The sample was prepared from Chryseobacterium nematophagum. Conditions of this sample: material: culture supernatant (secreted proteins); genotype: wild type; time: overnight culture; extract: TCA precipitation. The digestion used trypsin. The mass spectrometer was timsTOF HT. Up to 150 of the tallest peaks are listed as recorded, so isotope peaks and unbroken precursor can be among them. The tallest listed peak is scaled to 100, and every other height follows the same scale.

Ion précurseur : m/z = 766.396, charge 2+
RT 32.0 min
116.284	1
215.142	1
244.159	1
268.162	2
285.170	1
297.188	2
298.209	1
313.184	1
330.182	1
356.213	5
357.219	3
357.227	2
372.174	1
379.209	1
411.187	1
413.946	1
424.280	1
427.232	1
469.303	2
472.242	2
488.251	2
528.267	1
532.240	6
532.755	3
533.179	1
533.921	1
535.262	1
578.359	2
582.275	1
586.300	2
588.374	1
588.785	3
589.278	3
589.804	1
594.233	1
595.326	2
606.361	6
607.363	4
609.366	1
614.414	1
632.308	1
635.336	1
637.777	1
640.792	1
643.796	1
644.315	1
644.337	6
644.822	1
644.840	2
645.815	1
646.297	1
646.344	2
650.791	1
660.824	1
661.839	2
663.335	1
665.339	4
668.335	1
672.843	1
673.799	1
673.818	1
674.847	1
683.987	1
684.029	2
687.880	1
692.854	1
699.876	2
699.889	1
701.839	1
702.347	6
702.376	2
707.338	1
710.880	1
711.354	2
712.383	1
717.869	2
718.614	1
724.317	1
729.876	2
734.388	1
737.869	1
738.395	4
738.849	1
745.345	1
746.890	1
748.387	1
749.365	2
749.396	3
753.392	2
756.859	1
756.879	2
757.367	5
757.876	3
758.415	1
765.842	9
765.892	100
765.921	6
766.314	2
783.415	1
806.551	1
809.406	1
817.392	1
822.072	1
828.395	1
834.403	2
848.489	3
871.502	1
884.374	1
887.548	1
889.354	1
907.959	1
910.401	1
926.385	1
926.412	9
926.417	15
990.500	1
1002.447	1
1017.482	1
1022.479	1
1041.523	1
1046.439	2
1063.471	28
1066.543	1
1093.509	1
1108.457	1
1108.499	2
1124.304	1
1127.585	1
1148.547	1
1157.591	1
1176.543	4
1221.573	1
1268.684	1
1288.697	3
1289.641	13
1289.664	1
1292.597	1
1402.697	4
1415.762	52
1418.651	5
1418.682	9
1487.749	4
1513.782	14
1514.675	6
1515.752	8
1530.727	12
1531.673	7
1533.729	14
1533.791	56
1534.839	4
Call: IEIIHC(+57.02)TGNFTAR
Posterior probability: 99%
Modified residues: carbamidomethylation on C6
Formula: C66H106N20O20S
Calculated monoisotopic mass: 1530.7613 Da
Share of listed intensity explained: 18%
Bonds covered: 6 of 12
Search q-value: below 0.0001
Source protein: Protein glutaminase domain-containing protein (D1632_06030, A0A3M7LAZ4)
Protein positions: 219-231
Protein's organism: Chryseobacterium nematophagum
Stretches of unproven order: C6-T7, G8-R13
Fragment annotation:
1063.47 y(9)
926.42 y(8)
1289.64 y(11)
1418.68 y(12)
532.24 y(9)++
606.36 b(5)
356.21 b(3)
665.34 y(6)
607.36 b(5) 13C
1176.54 y(10)
588.79 y(10)++
749.37 y(7)-NH3
1046.44 y(9)-NH3
469.30 b(4)
215.14 a(2)
330.18 y(3)-NH3
748.39 b(6)-H2O